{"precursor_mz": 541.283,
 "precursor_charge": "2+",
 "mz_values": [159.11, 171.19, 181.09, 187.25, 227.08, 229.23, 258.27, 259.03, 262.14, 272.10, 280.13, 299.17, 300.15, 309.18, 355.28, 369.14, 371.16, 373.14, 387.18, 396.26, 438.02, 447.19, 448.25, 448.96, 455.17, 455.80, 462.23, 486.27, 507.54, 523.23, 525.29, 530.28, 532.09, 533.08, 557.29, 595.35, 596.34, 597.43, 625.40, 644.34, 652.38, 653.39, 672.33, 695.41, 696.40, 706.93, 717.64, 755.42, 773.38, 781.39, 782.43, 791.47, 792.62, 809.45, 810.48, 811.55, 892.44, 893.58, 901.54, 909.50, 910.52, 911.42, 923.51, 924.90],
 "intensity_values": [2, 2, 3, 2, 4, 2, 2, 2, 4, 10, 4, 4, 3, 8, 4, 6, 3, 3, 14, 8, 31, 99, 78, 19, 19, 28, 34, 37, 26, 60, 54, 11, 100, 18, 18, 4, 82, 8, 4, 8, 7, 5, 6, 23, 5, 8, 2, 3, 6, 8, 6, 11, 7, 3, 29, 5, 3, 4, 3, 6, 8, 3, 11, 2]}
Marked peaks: y1 +R[+6.0201] = 181.09, y2 +Q = 309.18, y4 +SE = 525.29, y5 +A = 596.34, y6 +V = 695.41, y7 +D = 810.48, y8 +L = 923.51, y8^2 = 462.23, b2 +SA = 159.11, b3 +L = 272.10, b4 +D = 387.18, b5 +V = 486.27, b6 +A = 557.29, b7 +S = 644.34, b8 +E = 773.38, b9 +Q = 901.54, b4-18 = 369.14, b8-18 = 755.42, prec-18^2 = 532.09, y5 iso1 = 597.43, y6 iso1 = 696.40, y7 iso1 = 811.55
Sequence: SALDVASEQR[+6.0201]
How sure: 99%
Modifications: a heavy SILAC label on R10
Theoretical neutral mass: 1080.5507 Da
Explained intensity: 47%
Bond coverage: 8 of 9
Observed mass: 1080.551 Da

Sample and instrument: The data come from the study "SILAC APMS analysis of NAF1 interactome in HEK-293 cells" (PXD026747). The analysed material came from Homo sapiens. Affinity purification of GFP-tagged H/ACA RNP proteins (NAF1, NHP2, GAR1) from inducible HEK293 cells with SILAC labelling against control cells without the tagged protein. The aim is to map the interactome and the assembly intermediates of box H/ACA RNPs. The sample: strain: Flp-In T-REx 293; material: cells; time: 3 h induction. Protease: trypsin. Acquisition instrument: LTQ Orbitrap Elite. MS2 resolution: low (0.5 m/z tolerance).